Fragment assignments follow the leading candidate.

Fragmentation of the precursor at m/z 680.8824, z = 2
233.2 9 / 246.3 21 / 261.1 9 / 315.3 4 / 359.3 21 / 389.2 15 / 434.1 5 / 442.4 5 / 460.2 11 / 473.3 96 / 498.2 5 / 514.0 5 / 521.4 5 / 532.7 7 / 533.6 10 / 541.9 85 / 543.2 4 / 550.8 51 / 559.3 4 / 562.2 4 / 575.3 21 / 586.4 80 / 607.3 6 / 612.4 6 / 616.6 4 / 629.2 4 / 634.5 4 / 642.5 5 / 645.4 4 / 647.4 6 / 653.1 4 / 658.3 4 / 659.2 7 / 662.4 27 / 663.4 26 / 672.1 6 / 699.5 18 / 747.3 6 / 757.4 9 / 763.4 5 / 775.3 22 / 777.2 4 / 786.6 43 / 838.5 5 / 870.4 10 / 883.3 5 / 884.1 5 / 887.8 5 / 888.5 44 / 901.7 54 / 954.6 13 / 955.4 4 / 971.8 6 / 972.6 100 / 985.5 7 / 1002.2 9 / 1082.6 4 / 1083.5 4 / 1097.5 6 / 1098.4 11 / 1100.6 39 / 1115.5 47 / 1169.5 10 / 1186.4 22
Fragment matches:
  233.2 a2
  246.3 y2
  261.1 b2
  359.3 y3
  389.2 b3
  460.2 b4
  473.3 y4
  550.8 y10^2
  575.3 b5
  586.4 y5
  645.4 b6-NH3
  662.4 b6
  672.1 precursor-H2O^2
  699.5 y6
  757.4 b7-H2O
  775.3 b7
  786.6 y7
  870.4 b8-H2O
  888.5 b8
  901.7 y8
  954.6 y9-H2O
  972.6 y9
  985.5 b9-NH3
  1082.6 y10-H2O
  1100.6 y10
  1115.5 b10
Candidate peptides:
* FLQADSLLNLAR [99%]
PTMs: none; Formula: C61H101N17O18; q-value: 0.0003; Observed mass: 1359.750 Da

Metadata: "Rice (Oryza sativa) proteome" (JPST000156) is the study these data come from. Source species: Oryza sativa. Experimental condition: material: undifferentiated cultured cells; extract: tryptic digest. Proteins were digested with trypsin. Instrument = LTQ Orbitrap. MS2 resolution: low (0.5 m/z tolerance).